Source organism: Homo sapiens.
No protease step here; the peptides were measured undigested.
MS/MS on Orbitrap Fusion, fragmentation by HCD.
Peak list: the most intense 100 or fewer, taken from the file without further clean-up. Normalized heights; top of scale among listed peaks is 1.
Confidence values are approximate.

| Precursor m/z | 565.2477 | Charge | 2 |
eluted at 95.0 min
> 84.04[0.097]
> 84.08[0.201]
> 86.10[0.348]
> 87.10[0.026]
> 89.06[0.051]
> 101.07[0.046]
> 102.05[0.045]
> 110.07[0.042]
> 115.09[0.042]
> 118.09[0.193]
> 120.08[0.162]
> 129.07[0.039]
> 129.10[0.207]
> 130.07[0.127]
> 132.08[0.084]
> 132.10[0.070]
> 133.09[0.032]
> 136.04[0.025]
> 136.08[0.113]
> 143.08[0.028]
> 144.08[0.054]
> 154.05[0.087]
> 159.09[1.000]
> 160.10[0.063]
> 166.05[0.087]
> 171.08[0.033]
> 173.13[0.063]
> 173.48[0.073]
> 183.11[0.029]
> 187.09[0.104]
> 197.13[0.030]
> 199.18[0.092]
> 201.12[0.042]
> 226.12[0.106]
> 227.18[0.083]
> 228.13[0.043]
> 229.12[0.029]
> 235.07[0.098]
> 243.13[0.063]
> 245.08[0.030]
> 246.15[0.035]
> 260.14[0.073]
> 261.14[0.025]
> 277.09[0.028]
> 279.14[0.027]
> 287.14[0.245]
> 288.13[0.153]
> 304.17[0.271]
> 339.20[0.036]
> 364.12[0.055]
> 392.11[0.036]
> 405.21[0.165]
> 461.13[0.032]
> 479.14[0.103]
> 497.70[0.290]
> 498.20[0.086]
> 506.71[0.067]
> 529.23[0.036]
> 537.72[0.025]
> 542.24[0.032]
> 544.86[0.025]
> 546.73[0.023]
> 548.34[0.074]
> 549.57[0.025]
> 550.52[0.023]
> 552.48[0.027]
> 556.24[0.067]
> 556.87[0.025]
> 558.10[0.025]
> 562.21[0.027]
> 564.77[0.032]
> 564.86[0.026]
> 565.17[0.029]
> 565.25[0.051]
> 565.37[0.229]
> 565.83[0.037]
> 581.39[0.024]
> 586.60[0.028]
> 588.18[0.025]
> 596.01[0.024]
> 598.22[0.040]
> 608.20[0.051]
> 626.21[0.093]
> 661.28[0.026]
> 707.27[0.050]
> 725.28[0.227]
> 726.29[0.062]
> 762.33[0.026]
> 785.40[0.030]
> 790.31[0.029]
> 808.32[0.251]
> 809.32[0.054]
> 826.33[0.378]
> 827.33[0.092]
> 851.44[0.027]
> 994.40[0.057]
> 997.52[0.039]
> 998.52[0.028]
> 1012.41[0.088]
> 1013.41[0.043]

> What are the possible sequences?
SM(ox)EDFVTWV
ID confidence: near certain, 99%
Could also be: none found

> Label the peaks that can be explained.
{"159.09": "Imm-W", "826.33": "b7", "304.17": "y2", "808.32": "b7-H2O", "725.28": "b6", "118.09": "y1", "405.21": "y3", "120.08": "Imm-F", "288.13": "internal TW", "479.14": "b4", "235.07": "b2", "84.04": "Imm-E-H2O", "626.21": "b5", "827.33": "b7 isotope", "1012.41": "b8", "260.14": "internal TW-CO", "556.24": "precursor-H2O++", "160.10": "Imm-W isotope", "173.13": "internal VT-CO", "726.29": "b6 isotope", "994.40": "b8-H2O", "364.12": "b3", "809.32": "b7-H2O isotope", "608.20": "b5-H2O", "707.27": "b6-H2O", "102.05": "Imm-E", "1013.41": "b8 isotope", "201.12": "internal VT", "598.22": "a5", "392.11": "internal M(ox)ED", "171.08": "b2-CH4SO", "461.13": "b4-H2O", "245.08": "internal ED", "183.11": "internal VT-H2O", "277.09": "internal M(ox)E", "562.21": "b5-CH4SO", "762.33": "b7-CH4SO", "261.14": "internal TW-CO isotope"}

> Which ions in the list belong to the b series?
b2, b3, b4, b5, b6, b7 and b8.

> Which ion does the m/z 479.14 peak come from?
m/z 479.14 = b4; the first 4 residues (SMED), charge 1+.

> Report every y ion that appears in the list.
y1, y2 and y3.

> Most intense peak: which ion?
m/z: 159.09 | Ion: Imm-W | Description: the immonium ion of tryptophan